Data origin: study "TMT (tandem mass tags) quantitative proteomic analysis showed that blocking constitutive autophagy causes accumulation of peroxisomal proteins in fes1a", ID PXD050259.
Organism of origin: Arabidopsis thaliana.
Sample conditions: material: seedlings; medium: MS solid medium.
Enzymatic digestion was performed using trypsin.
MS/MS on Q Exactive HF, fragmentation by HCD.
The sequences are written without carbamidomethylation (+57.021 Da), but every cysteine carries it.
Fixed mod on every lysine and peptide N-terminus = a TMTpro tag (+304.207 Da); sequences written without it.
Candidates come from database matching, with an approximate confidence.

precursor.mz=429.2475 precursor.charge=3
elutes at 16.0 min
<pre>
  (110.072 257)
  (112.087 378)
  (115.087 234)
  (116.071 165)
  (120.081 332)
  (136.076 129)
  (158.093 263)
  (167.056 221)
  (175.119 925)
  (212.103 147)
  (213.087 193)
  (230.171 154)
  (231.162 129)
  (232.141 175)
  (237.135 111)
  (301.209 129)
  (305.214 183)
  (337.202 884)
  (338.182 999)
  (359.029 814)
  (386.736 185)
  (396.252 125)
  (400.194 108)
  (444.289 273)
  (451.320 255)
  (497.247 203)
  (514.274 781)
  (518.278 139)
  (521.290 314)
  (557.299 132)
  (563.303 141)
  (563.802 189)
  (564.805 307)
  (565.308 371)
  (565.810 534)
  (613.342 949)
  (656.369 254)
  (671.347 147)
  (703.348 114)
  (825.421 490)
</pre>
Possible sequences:
1. RPDVPNQR (99%)
Elemental formula: C48[13C]7H93N17[15N]2O16
Mass error: -1.3 ppm
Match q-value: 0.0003
Protein: Casein kinase 1-like protein 5 (CKL5, Q9ZUP4)
Residues: 328-335
Neutral mass: 1284.721 Da
Residues the ladder does not order: P2-D3, P5-Q7
Identified fragments: y1 = 175.12, y4 = 514.27, y5 = 613.34, y7 = 825.42, b1²⁺ = 231.16, b3²⁺ = 337.20, b4²⁺ = 386.74, y1-NH3 = 158.09, y3-NH3 = 400.19, y4-NH3 = 497.25, b3-NH3 = 656.37, int. PN = 212.10, int. PD = 213.09, imm(R-NH3) = 112.09, whole tag = 305.21